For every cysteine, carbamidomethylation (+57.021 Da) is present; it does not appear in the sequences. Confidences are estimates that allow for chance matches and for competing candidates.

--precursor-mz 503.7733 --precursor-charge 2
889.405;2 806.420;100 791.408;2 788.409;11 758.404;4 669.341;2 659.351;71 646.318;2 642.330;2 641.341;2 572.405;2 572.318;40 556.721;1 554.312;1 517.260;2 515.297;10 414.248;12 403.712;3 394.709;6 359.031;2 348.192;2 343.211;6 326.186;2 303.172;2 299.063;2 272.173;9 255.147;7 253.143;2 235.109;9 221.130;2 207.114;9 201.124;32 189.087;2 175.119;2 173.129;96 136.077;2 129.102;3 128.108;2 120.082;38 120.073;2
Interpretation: SIFSGTAAPR - almost certain
Modified residues: none | Theoretical neutral mass: 1005.5243 Da | Protein match: Neurogenic differentiation factor 1 (NEUROD1, Q13562) | Neutral mass: 1005.532 Da
Labelled peaks: 175.119: y1 | 272.173: y2 | 343.211: y3 | 414.248: y4 | 515.297: y5 | 572.318: y6 | 659.351: y7 | 806.420: y8 | 403.712: y8^2 | 201.124: b2 | 348.192: b3 | 255.147: y2-17 | 326.186: y3-17 | 554.312: y6-18 | 641.341: y7-18 | 642.330: y7-17 | 788.409: y8-18 | 394.709: y8-18^2 | 646.318: b7-18 | 173.129: a2 | 207.114: internal FS-28 | 235.109: internal FS | 120.082: imm(F)

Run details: The analysed material came from Homo sapiens. Which fragmentation method? HCD.